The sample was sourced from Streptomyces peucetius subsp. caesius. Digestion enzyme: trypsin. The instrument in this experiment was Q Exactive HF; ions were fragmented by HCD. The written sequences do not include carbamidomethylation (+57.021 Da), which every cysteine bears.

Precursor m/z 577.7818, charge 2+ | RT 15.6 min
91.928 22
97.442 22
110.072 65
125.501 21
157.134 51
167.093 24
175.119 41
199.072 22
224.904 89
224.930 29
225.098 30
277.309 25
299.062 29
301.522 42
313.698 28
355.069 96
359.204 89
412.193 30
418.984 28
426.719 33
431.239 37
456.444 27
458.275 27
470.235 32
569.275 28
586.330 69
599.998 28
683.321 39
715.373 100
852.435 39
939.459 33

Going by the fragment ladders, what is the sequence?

The neutral mass is 1153.549 Da for the 2+ precursor at m/z 577.7818.

Reading the y ions from the C-terminus, with water plus a proton (19.018) as the start:
y1 175.119: +156.101 = R
y3 359.204: +184.085 = tentatively P + S, order unknown
y4 458.275: +99.071 = V
y5 586.330: +128.055 = Q
y6 715.373: +129.043 = E
y7 852.435: +137.062 = H
y8 939.459: +87.024 = S
End of the y ladder to MH+: 215.10 = tentatively N + T, or Q + S, order unknown

What the steps support is [215.10 Da]SHEQV[184.085 Da]R; they leave the rest open.

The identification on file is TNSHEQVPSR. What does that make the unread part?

- TN: calculated 215.091, observed 215.10
- PS: calculated 184.085, observed 184.085
Peptide mass: 1153.548 Da (calculated).

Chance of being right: 99%
Identified fragments:
immonium H 110.072
y1 175.119
b2-NH3 199.072
SH internal 225.098
y3 359.204
y7^2 426.719
y4 458.275
y8^2 470.235
precursor-NH3^2 569.275
y5 586.330
y6 715.373
y7 852.435
y8 939.459